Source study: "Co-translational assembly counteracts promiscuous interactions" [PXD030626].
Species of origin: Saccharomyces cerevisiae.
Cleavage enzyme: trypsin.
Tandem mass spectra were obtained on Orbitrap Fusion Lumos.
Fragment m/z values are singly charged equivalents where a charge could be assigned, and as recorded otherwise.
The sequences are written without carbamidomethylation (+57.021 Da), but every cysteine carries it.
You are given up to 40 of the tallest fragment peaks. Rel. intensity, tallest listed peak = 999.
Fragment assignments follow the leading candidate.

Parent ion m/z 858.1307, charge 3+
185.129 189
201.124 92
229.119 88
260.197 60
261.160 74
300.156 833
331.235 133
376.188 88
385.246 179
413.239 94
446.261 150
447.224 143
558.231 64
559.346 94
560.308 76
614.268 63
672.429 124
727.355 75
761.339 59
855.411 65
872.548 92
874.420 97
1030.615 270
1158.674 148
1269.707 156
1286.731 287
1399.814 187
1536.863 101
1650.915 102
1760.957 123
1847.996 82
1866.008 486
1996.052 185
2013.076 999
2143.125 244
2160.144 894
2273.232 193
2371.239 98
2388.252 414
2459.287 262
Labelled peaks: 185.129: b2; 201.124: internal-SL; 229.119: internal-DL; 260.197: y2; 261.160: internal-LF; 300.156: b3; 331.235: y3; 376.188: internal-DLF; 385.246: a4; 413.239: b4; 446.261: y4; 447.224: internal-ADLF; 559.346: y5; 560.308: b5; 672.429: y6; 872.548: y8; 1030.615: y10; 1158.674: y11; 1269.707: y12-NH3; 1286.731: y12; 1399.814: y13; 1536.863: y14; 1650.915: y15; 1760.957: y16-H2O; 1847.996: y17-H2O; 1866.008: y17; 2013.076: y18; 2143.125: y19-NH3; 2160.144: y19; 2273.232: y20; 2371.239: y21-NH3; 2388.252: y21; 2459.287: y22
Interpretation: IADLFFSQNHIQQGTSLLLDALK
Reliability: 99%
Molecular formula: C117H186N30O35 | Monoisotopic mass: 2571.3697 Da | Explained intensity: 93% | Bonds covered: 18 of 22 | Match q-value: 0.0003 | Order taken from the database: S7-Q8, G14-T15, S16-L17, L22-K23